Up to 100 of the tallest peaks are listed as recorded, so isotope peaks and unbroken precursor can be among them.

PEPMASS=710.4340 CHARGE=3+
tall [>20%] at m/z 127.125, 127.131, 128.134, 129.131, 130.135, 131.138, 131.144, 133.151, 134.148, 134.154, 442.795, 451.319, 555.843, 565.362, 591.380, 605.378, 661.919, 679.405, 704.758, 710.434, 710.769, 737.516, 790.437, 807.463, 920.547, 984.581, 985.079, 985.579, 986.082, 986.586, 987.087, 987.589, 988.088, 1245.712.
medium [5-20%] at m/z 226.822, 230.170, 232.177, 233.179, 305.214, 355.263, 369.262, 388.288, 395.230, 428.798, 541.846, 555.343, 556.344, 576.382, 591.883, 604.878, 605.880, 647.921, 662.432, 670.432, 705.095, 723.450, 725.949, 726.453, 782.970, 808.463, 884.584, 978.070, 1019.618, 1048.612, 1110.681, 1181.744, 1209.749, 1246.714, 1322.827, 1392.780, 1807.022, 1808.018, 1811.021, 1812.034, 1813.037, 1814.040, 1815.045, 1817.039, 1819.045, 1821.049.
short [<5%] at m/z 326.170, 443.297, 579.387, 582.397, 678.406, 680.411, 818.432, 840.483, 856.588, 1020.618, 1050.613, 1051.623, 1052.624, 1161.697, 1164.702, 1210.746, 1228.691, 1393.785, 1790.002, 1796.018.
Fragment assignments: 127.125: reporter ion, 127.131: reporter ion, 128.134: reporter ion, 129.131: reporter ion, 130.135: reporter ion, 131.138: reporter ion, 131.144: reporter ion, 133.151: reporter ion, 134.148: reporter ion, 134.154: reporter ion, 305.214: cleaved tag, 326.170: internal PEV, 369.262: b1(2+), 442.795: b2(2+), 443.297: b2(2+) isotope, 451.319: y1, 555.843: b4(2+), 556.344: b4(2+) isotope, 565.362: y2, 605.378: b5(2+), 605.880: b5(2+) isotope, 661.919: b6(2+), 679.405: y3, 680.411: y3 isotope, 704.758: precursor-NH3(3+), 705.095: precursor-NH3(3+) isotope, 710.434: precursor(3+), 710.769: precursor(3+) isotope, 725.949: b7(2+), 726.453: b7(2+) isotope, 737.516: b1, 782.970: b8(2+), 790.437: y4-NH3, 807.463: y4, 808.463: y4 isotope, 856.588: a2, 884.584: b2, 920.547: y5, 1019.618: y6, 1020.618: y6 isotope, 1110.681: b4, 1209.749: b5, 1210.746: b5 isotope, 1228.691: y8-NH3, 1245.712: y8, 1246.714: y8 isotope, 1322.827: b6, 1392.780: y9, 1393.785: y9 isotope
Best candidate: [+304.2071]-K[+304.2071]FPEVIQNNK[+304.2071] (99%)
PTMs: a TMTpro tag on the N-terminus, a TMTpro tag on K1 and a TMTpro tag on K10 | Mass error: -1.1 ppm | Matched intensity: 72% | Cleavages seen: 8 of 9 | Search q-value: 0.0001 | Stretches of unproven order: P3-E4

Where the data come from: The sample was obtained from Bdellovibrio bacteriovorus HD100. The sample: strain: HD100 and K-12 MG1655; material: cell pellet; genotype: wild type; medium: Ca/HEPES buffer. The digest was prepared with trypsin. Instrument = Orbitrap Fusion Lumos.